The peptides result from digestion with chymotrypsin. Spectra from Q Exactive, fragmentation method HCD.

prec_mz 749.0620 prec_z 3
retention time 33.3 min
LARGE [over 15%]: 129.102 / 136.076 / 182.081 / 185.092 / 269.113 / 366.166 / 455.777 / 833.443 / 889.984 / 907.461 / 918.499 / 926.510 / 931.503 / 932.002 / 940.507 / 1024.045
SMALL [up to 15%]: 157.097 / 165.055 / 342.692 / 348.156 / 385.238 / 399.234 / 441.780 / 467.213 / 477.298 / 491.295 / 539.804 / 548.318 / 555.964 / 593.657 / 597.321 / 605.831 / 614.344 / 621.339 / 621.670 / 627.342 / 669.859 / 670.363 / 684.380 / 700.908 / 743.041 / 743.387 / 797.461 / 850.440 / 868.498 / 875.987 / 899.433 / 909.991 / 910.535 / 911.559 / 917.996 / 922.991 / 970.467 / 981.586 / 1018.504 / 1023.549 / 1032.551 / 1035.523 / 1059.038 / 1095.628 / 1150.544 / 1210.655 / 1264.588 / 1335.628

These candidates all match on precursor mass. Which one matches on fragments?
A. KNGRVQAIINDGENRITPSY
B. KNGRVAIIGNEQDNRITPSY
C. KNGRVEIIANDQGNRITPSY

Answer: C

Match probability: 99%
Annotation:
mz,ion
136.08,immonium Y
157.10,int PS-CO
182.08,y(1)
185.09,int PS
269.11,y(2)
342.69,b(6)++
348.16,y(3)-H2O
366.17,y(3)
399.23,b(7)++
455.78,b(8)++
467.21,y(4)
491.30,b(9)++
539.80,b(10)-NH3++
548.32,b(10)++
597.32,b(11)-NH3++
605.83,b(11)++
669.86,b(12)++
684.38,b(6)
743.39,parent-NH3+++
797.46,b(7)
833.44,b(15)++
850.44,y(7)
889.98,b(16)++
907.46,y(8)
931.50,b(17)-H2O++
932.00,b(17)-NH3++
940.51,b(17)++
981.59,b(9)
1018.50,y(9)-NH3
1023.55,b(19)-H2O++
1024.05,b(19)-NH3++
1032.55,b(19)++
1035.52,y(9)
1059.04,y(19)++
1095.63,b(10)
1150.54,y(10)
1210.66,b(11)
1264.59,y(11)
1335.63,y(12)